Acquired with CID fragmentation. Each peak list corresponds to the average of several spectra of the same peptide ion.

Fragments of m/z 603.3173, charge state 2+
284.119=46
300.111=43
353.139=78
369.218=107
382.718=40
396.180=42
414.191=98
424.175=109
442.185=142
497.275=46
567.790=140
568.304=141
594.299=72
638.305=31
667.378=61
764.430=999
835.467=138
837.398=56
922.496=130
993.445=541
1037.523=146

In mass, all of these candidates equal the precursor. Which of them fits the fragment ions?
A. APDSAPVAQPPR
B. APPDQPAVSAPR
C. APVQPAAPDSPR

Option A: APDSAPVAQPPR. Matching b and y ions: 13 for A, 2 for B and 2 for C.

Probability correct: 99%
Marked peaks:
- 284.12: b3
- 300.11: internal PDS
- 353.14: b4-H2O
- 369.22: y3
- 382.72: y7++
- 414.19: a5
- 424.18: b5-H2O
- 442.19: b5
- 497.28: y4
- 567.79: y11++
- 594.30: precursor-H2O++
- 638.31: b7
- 667.38: y6
- 764.43: y7
- 835.47: y8
- 837.40: b9
- 922.50: y9
- 1037.52: y10